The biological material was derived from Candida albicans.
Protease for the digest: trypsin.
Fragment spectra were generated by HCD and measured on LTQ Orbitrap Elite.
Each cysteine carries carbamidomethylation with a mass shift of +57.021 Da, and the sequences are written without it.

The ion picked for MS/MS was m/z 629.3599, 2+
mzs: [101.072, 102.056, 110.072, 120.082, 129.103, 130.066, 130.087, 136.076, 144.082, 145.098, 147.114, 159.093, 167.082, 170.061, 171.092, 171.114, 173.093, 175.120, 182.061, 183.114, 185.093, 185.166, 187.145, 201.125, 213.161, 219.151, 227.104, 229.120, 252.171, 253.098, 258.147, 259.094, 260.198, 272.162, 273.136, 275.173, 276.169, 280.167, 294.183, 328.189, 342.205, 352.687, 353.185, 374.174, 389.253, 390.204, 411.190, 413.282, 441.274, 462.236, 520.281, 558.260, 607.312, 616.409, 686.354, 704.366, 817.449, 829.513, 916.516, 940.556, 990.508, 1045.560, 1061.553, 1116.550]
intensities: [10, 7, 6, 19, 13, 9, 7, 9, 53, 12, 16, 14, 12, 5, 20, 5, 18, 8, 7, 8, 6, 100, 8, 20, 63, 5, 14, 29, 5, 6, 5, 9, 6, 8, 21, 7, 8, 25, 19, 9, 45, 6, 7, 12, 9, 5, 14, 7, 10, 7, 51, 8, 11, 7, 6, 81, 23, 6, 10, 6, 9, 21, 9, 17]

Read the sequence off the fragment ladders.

The precursor ion at m/z 629.3599 carries charge 2+, so its neutral mass is 1256.705 Da.

Stepping through the y ions from the C-terminus, beginning from water plus a proton (19.018):
y1 147.114: +128.096 = K
y2 294.183: +147.069 = F
y4 520.281: +226.098 = possibly E + P
y5 607.312: +87.031 = S
y6 704.366: +97.054 = P
y7 817.449: +113.083 = L/I
y8 916.516: +99.067 = V
y9 1045.560: +129.044 = E
MH+ exceeds the last y ion by 212.15, corresponding to possibly L/I + V

b ladder as read from the N-terminus, with a proton (1.007) as the base:
b2 213.161: +212.154 = possibly L/I + V
b3 342.205: +129.044 = E
b4 441.274: +99.069 = V

Together the steps give <212.154>EVLPS<226.098>FK, with each open stretch written as its mass. I and L are not distinguished.

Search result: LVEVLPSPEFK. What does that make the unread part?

Gap 212.154 -> LV (212.152)
Gap 226.098 -> PE (226.095)
Calculated mass 1256.702 Da; observed 1256.705 Da.

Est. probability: 99%
Peak labels:
m/z 185.17: a2
m/z 704.37: y6
m/z 213.16: b2
m/z 520.28: y4
m/z 342.21: b3
m/z 229.12: internal-VE
m/z 817.45: y7
m/z 1045.56: y9
m/z 201.13: internal-VE-CO
m/z 120.08: imm(F)
m/z 294.18: y2
m/z 147.11: y1
m/z 411.19: internal-PSPE
m/z 227.10: internal-PE
m/z 129.10: y1-H2O
m/z 167.08: internal-PS-H2O
m/z 374.17: internal-PEF
m/z 607.31: y5
m/z 441.27: b4
m/z 916.52: y8
m/z 328.19: internal-VEV
m/z 558.26: internal-PSPEF
m/z 102.06: imm(E)
m/z 130.09: y1-NH3
m/z 413.28: a4
m/z 185.09: internal-PS
m/z 686.35: y6-H2O
m/z 352.69: y6^2